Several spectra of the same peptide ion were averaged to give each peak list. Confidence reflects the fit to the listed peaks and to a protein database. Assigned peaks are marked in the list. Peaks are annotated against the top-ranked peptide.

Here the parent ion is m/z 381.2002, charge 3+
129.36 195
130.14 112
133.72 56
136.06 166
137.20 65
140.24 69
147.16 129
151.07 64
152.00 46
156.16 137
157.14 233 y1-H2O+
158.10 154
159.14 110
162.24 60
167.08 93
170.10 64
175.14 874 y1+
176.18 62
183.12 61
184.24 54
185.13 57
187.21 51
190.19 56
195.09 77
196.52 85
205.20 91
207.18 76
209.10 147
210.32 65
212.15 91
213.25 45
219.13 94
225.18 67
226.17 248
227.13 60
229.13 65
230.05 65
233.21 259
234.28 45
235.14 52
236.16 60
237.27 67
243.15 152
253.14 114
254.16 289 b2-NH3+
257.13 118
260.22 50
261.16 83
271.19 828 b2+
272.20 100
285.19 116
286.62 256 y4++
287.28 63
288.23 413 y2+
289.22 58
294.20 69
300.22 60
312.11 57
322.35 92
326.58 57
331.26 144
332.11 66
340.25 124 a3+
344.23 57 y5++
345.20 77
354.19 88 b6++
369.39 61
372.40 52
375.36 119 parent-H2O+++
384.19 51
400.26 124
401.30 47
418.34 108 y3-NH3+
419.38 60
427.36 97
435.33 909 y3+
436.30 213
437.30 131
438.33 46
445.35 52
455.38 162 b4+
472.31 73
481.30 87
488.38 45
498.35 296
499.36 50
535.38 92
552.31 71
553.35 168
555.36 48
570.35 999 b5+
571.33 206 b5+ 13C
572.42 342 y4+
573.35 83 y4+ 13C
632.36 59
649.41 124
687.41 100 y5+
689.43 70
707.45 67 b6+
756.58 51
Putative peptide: RNPSDHFLR, firm, 99%
Chemical formula: C49H76N18O14 | Theoretical neutral mass: 1140.5788 Da | Intensity explained: 46%

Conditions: Sample origin: Zea mays. Fragmentation technique: HCD. Low-resolution MS/MS; allow 0.5 m/z on fragment masses.